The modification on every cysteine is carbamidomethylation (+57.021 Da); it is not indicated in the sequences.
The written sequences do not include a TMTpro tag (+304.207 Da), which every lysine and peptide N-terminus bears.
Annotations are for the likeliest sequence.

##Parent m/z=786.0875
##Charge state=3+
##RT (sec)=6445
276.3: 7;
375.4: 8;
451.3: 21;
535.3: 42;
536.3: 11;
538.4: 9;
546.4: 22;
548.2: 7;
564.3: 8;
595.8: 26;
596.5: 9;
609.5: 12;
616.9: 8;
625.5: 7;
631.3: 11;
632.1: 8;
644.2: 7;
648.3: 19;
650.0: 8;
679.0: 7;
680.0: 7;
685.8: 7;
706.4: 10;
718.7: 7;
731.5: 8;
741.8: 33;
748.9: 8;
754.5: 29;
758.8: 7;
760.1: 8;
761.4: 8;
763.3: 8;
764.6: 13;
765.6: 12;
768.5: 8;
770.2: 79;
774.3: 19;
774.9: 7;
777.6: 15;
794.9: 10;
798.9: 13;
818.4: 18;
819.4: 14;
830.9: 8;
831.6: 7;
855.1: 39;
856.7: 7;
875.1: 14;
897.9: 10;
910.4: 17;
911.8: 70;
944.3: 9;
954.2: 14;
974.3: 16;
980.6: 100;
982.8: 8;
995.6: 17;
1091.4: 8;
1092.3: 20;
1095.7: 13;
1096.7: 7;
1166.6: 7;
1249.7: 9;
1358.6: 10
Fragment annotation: 276.3: y2 +TR | 375.4: y3 +V | 535.3: y4 +C | 648.3: y5 +I | 761.4: y6 +L | 818.4: y7 +G | 1095.7: y9 +NY | 548.2: y9++ | 1166.6: y10 +A | 770.2: b11++ | 855.1: b13++ +GL | 911.8: b14++ +I | 731.5: b4-H2O | 631.3: b9++ or y5-NH3 | 982.8: y17++ or b15-H2O++ | 1091.4: b7 or b17++ | 536.3: y4 M+1 | 1096.7: y9 M+1
Peptide candidates:
- SEDITQIVANYGLICVTR (0.99)
Modified residues: only the fixed ones | Chemical formula: C96[13C]7H171N25[15N]2O33S | Calculated mass: 2355.2429 Da | Error: -0.9 ppm | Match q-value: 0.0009 | Protein match: Nicotinamide/nicotinic acid mononucleotide adenylyltransferase 1 (NMNAT1, Q9HAN9) | Location: 171-188 | Order not shown by the fragments: S1-V8, N10-Y11, T17-R18

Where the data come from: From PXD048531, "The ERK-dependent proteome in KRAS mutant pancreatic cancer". The sample originates from Homo sapiens. The sample: material: cultured cells; health: pancreatic ductal adenocarcinoma (KRAS mutant); extract: total peptides (global proteome); multiplexed conditions: SCH772984 1 uM vs vehicle (DMSO), 1 h and 24 h; fraction: 15. Peptides were produced with trypsin as the protease. Run on Orbitrap Fusion Lumos, fragmented with CID. Fragment masses are of low resolution, good to about 0.5 m/z.